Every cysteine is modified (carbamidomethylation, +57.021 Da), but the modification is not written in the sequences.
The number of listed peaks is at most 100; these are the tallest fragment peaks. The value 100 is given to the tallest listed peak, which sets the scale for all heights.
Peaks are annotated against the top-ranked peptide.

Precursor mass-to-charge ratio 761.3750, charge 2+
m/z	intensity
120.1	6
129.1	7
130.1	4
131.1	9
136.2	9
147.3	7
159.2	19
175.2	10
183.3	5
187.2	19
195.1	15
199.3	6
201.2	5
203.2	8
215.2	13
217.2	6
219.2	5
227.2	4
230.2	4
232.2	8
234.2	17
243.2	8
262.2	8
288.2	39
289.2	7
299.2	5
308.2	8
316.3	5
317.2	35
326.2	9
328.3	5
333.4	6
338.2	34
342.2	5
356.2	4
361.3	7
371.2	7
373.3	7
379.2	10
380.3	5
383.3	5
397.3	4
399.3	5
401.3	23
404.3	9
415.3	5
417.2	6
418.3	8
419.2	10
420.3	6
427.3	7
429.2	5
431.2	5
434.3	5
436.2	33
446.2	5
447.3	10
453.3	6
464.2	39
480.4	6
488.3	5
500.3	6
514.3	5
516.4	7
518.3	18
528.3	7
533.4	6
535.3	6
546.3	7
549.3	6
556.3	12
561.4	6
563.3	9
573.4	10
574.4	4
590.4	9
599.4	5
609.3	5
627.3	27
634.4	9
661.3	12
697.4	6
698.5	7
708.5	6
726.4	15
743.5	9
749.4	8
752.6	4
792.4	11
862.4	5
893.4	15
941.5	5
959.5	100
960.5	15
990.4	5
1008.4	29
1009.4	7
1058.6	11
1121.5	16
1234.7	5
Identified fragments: y_9 (959.5); b_4 (464.2); b_3 (317.2); a_4 (436.2); y_2 (234.2); y_9 iso1 (960.5); y_10 (1058.6); a_2 (175.2); b_4-NH3 (447.3); y_6 (634.4); y_4 (404.3); b_5 (563.3); y_7 (749.4); b_2 (203.2); b_5-NH3 (546.3); y_1-H2O (129.1); y_1 (147.3); y_5-NH3 (516.4); a_5 (535.3); F immonium (120.1); y_3 (333.4); y_5 (533.4); y_2-NH3 (217.2); y_9-H2O (941.5); b_4-H2O (446.2); b_3-H2O (299.2); y_3-NH3 (316.3); y_8 (862.4)
Candidates:
1. SDNFVPIDTEAVSK (confidence 99%)
Chemical formula: C66H104N16O25; Monoisotopic mass: 1520.7359 Da; Precursor mass error: -0.3 ppm; Share of listed intensity explained: 37%; Bond coverage: 12 of 13; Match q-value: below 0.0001; Measured neutral mass: 1520.735 Da

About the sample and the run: Organism of origin: Salmonella phage SPN3US. Recorded for this sample: material: cells; medium: M9CA medium with glucose. The proteins had been digested by trypsin. Instrument | Orbitrap Fusion Lumos. The fragment scans are low resolution (about ±0.5 m/z).